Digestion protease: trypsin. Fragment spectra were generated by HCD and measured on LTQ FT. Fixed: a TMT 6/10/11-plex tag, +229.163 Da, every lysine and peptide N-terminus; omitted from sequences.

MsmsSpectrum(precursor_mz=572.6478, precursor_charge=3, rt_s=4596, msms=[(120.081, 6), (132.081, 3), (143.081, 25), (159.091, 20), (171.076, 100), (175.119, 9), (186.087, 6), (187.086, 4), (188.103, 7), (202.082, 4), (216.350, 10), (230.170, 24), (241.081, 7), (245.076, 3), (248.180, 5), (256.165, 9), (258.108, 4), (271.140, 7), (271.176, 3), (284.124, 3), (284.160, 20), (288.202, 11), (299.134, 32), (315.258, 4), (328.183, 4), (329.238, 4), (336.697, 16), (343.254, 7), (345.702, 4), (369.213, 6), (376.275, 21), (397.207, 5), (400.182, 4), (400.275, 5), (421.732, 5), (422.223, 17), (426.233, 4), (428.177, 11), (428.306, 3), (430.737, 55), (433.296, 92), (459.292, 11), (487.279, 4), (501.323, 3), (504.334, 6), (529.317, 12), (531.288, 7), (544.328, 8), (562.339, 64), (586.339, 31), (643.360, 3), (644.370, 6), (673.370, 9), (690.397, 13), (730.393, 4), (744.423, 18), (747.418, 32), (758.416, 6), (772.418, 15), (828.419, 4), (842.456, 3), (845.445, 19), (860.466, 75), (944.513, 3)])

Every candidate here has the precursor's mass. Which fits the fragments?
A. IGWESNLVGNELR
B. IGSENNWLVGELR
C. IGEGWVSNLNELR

Select C (IGEGWVSNLNELR). Matched b and y ions per candidate: 5 for A, 5 for B and 12 for C.

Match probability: 0.99
Peak labels:
175.119 → y1
288.202 → y2
531.288 → y4
644.370 → y5
758.416 → y6
845.445 → y7
944.513 → y8
343.254 → b1
400.275 → b2
529.317 → b3
586.339 → b4
772.418 → b5
271.176 → y2-NH3
828.419 → y7-NH3
315.258 → a1
501.323 → a3
744.423 → a5
159.091 → W immonium
230.170 → cleaved tag